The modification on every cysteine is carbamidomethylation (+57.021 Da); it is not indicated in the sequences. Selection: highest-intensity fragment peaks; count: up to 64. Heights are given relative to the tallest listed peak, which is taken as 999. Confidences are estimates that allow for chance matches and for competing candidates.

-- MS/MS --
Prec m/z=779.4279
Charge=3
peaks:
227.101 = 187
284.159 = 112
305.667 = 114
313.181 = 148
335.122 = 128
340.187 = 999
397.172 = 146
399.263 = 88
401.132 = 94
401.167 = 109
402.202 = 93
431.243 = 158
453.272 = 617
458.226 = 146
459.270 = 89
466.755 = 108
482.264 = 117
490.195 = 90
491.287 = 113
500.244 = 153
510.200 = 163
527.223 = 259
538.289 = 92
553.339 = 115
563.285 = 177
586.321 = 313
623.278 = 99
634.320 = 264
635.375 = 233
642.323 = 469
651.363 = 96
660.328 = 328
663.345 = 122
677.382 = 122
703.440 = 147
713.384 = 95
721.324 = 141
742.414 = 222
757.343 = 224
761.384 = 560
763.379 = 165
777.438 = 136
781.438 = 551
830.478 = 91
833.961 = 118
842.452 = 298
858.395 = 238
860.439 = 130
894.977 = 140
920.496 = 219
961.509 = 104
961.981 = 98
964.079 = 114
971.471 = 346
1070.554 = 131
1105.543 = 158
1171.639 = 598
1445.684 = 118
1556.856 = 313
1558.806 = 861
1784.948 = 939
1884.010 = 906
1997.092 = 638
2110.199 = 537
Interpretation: (+26.02)-AELLVTEAPSKPITVTVEEQR, 90%
PTMs: an acetaldehyde adduct on the N-terminus; Theoretical neutral mass: 2335.2635 Da; Mass error: -0.7 ppm; Protein: Basement membrane-specific heparan sulfate proteoglycan core protein (HSPG2, P98160); Residues: 1759-1779; Species: Homo sapiens; Precursor neutral mass: 2335.262 Da; Order not shown by the fragments: A1-E2, E7-A8, P9-K11, P12-I13, V17-R21
Peak labels: b3 340.187, y16 1784.948, y17 1884.010, y18 1997.092, b4 453.272, y10 1171.639, y6 761.384, y19 2110.199, y5-H2O 642.323, y5 660.328, y10++ 586.321, y15++ 842.452, b6-H2O 635.375, y13++ 742.414, b2 227.101, y7 860.439, y8 961.509, b16-NH3++ 830.478

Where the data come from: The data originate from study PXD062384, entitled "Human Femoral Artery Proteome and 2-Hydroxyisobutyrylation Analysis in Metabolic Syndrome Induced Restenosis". Sample species: Homo sapiens. Digestion: trypsin. Mass spectrometer: timsTOF Pro. Processing: isotope clusters collapsed and converted to charge 1; other peaks left as measured.